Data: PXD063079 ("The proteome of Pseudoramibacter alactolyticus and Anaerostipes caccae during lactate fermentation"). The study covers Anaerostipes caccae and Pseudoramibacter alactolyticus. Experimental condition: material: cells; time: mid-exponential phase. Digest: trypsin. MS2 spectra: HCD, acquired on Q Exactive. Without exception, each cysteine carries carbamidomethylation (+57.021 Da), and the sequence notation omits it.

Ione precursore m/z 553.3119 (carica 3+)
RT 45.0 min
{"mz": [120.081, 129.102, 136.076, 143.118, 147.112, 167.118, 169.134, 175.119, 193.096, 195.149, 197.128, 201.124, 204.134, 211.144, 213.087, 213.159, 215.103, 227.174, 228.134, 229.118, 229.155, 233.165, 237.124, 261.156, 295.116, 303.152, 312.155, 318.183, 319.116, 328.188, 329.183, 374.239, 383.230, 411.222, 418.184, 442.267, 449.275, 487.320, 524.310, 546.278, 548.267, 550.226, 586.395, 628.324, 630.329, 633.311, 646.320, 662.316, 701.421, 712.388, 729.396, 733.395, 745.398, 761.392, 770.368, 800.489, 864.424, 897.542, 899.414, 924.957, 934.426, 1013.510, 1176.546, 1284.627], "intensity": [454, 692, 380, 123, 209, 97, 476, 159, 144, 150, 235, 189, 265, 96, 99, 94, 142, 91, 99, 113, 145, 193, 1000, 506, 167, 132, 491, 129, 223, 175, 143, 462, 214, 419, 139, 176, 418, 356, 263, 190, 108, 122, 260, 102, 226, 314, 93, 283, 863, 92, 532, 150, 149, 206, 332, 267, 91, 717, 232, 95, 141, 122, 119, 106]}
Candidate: KLAEM(+31.99)GVPVDVIIGGK (prob. 90%)
Modifications: dioxidation on M5
Chemical formula: C73H128N18O23S
Backbone bonds with an ion: 12 of 15
Organism: Anaerostipes caccae
Fragment matches: y7 at 701.42, y9 at 897.54, y1-18 at 129.10, y3 at 261.16, int PVD at 312.16, y4 at 374.24, int VPVD at 411.22, y9(2+) at 449.28, y5 at 487.32, b6 at 662.32, y8 at 800.49, y2 at 204.13, int PVDVI at 524.31, y6 at 586.40, y1 at 147.11, b7 at 761.39, b4 at 442.27, int DVI at 328.19, a7 at 733.40, b5(2+) at 303.15, int IGG at 228.13